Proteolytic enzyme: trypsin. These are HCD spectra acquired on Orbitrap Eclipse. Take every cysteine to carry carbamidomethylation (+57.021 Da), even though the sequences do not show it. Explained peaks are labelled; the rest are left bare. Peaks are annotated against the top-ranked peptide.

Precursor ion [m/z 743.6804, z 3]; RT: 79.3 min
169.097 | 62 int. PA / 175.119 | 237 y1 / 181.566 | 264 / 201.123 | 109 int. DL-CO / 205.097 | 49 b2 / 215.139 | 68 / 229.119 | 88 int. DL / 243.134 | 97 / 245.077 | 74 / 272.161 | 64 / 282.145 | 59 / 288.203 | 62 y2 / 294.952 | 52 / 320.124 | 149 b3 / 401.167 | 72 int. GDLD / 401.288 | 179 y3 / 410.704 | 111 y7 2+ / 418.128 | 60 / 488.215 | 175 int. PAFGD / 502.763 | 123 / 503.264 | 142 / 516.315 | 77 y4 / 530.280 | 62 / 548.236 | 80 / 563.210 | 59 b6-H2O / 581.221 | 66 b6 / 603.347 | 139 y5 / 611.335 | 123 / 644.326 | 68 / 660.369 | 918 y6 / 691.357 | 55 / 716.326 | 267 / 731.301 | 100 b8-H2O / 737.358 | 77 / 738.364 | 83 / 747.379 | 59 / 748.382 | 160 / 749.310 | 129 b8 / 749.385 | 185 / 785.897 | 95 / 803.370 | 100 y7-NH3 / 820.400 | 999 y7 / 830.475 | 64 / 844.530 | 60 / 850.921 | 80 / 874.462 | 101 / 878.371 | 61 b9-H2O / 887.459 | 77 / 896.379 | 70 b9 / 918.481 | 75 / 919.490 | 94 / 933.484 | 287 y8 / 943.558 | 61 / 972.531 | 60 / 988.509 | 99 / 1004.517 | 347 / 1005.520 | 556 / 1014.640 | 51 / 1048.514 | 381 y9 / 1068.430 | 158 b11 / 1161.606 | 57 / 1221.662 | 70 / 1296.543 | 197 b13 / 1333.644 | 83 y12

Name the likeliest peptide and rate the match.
{"FGDSSSPAFGDLDLCGSDLIR": "99%"}

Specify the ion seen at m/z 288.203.
That's y2 at m/z 288.203, in other words the last 2 residues (IR), charge 1+.

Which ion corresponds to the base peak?
The ion at m/z 820.400 is y7, corresponding to the last 7 residues (CGSDLIR), charge 1+.

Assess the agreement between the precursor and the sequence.
The calculated m/z is 743.6758, so the error is +6.2 ppm.